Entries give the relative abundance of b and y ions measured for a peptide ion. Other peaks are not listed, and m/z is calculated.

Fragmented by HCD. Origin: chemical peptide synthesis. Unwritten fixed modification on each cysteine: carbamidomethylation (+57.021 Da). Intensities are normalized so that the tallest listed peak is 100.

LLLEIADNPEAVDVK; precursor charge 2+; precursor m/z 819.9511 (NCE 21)
<pre>
> (147.11 17) "y1"
> (227.18 59) "b2"
> (246.18 21) "y2"
> (340.26 33) "b3"
> (361.21 72) "y3"
> (460.28 20) "y4"
> (469.30 94) "b4"
> (531.31 12) "y5"
> (582.39 54) "b5"
> (585.80 9) "y11++"
> (650.33 9) "y12++"
> (653.42 32) "b6"
> (660.36 2) "y6"
> (706.87 59) "y13++"
> (757.41 58) "y7"
> (763.41 5) "y14++"
> (768.45 17) "b7"
> (871.45 26) "y8"
> (882.49 18) "b8"
> (986.48 58) "y9"
> (1057.52 100) "y10"
> (1108.59 3) "b10"
> (1170.60 45) "y11"
> (1179.63 6) "b11"
> (1278.69 16) "b12"
> (1299.64 28) "y12"
> (1393.72 5) "b13"
> (1412.73 13) "y13"
> (1492.79 5) "b14"
</pre>

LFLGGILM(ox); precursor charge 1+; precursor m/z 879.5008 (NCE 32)
<pre>
> (166.05 38) "y1"
> (261.16 34) "b2"
> (279.14 100) "y2"
> (374.24 9) "b3"
> (392.22 8) "y3"
> (431.27 3) "b4"
> (449.24 7) "y4"
> (488.29 66) "b5"
> (506.26 10) "y5"
> (601.37 31) "b6"
> (619.35 12) "y6"
> (714.45 4) "b7"
> (766.42 1) "y7"
</pre>

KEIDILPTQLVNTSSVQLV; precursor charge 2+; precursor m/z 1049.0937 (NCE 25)
<pre>
> (231.17 3) "y2"
> (359.23 19) "y3"
> (371.23 5) "b3"
> (458.30 3) "y4"
> (486.26 5) "b4"
> (599.34 27) "b5"
> (632.36 3) "y6"
> (712.42 100) "b6"
> (733.41 8) "y7"
> (820.45 3) "b15++"
> (847.45 16) "y8"
> (869.98 5) "b16++"
> (910.52 5) "b8"
> (934.01 42) "b17++"
> (946.52 5) "y9"
> (990.55 50) "b18++"
> (1038.58 11) "b9"
> (1151.67 8) "b10"
> (1250.74 18) "b11"
> (1364.78 3) "b12"
> (1385.76 27) "y13"
</pre>

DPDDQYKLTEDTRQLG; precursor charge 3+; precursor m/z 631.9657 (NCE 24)
<pre>
> (189.12 9) "y2"
> (213.09 22) "b2"
> (328.11 24) "b3"
> (431.68 4) "b7++"
> (443.14 16) "b4"
> (460.23 11) "y8++"
> (473.28 7) "y4"
> (488.22 9) "b8++"
> (516.77 4) "y9++"
> (538.75 16) "b9++"
> (574.33 27) "y5"
> (580.82 16) "y10++"
> (603.27 13) "b10++"
> (660.78 11) "b11++"
> (662.35 31) "y11++"
> (689.36 40) "y6"
> (726.38 22) "y12++"
> (734.26 16) "b6"
> (783.89 47) "y13++"
> (789.36 11) "b13++"
> (818.40 42) "y7"
> (841.41 100) "y14++"
> (853.39 24) "b14++"
> (862.36 11) "b7"
> (889.93 4) "y15++"
> (919.45 29) "y8"
> (975.44 9) "b8"
> (1032.53 11) "y9"
> (1076.49 4) "b9"
</pre>

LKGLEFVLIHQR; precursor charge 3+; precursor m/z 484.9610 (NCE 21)
<pre>
> (220.62 3) "y3++"
> (242.19 12) "b2"
> (277.16 4) "y4++"
> (303.18 4) "y2"
> (333.71 5) "y5++"
> (394.24 2) "b7++"
> (440.24 14) "y3"
> (450.78 2) "b8++"
> (456.77 3) "y7++"
> (521.30 5) "y8++"
> (553.32 12) "y4"
> (575.85 2) "b10++"
> (577.84 2) "y9++"
> (606.35 100) "y10++"
> (666.40 10) "y5"
> (670.40 10) "y11++"
> (688.40 4) "b6"
> (765.47 2) "y6"
> (787.47 8) "b7"
> (900.56 6) "b8"
> (912.54 1) "y7"
</pre>

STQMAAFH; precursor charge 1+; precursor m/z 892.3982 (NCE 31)
<pre>
> (156.08 100) "y1"
> (303.15 90) "y2"
> (317.15 30) "b3"
> (374.18 54) "y3"
> (445.22 39) "y4"
> (448.19 24) "b4"
> (519.22 37) "b5"
> (576.26 19) "y5"
> (590.26 31) "b6"
> (737.33 7) "b7"
</pre>

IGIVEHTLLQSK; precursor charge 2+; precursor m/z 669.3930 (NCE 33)
<pre>
> (147.11 30) "y1"
> (171.11 34) "b2"
> (234.14 91) "y2"
> (284.20 82) "b3"
> (325.19 2) "b6++"
> (362.20 36) "y3"
> (383.27 11) "b4"
> (413.74 42) "y7++"
> (432.25 1) "b8++"
> (475.29 44) "y4"
> (478.26 16) "y8++"
> (488.79 1) "b9++"
> (512.31 6) "b5"
> (527.80 54) "y9++"
> (584.34 28) "y10++"
> (588.37 37) "y5"
> (612.85 82) "y11++"
> (649.37 22) "b6"
> (689.42 72) "y6"
> (750.41 32) "b7"
> (826.48 100) "y7"
> (863.50 44) "b8"
> (955.52 95) "y8"
> (976.58 35) "b9"
> (1054.59 64) "y9"
> (1104.64 17) "b10"
> (1167.67 5) "y10"
> (1191.67 5) "b11"
> (1224.69 14) "y11"
</pre>

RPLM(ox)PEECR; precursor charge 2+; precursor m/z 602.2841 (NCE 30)
<pre>
> (175.12 30) "y1"
> (254.16 3) "b2"
> (335.15 100) "y2"
> (367.25 2) "b3"
> (464.19 19) "y3"
> (514.28 16) "b4"
> (524.23 9) "y8++"
> (690.29 14) "y5"
> (740.38 13) "b6"
> (869.42 53) "b7"
> (1029.45 14) "b8"
> (1047.46 27) "y8"
</pre>

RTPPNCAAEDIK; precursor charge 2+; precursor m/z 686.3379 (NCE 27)
<pre>
> (147.11 33) "y1"
> (258.16 11) "b2"
> (260.20 78) "y2"
> (556.74 11) "b10++"
> (1112.48 100) "b10"
> (1225.56 22) "b11"
</pre>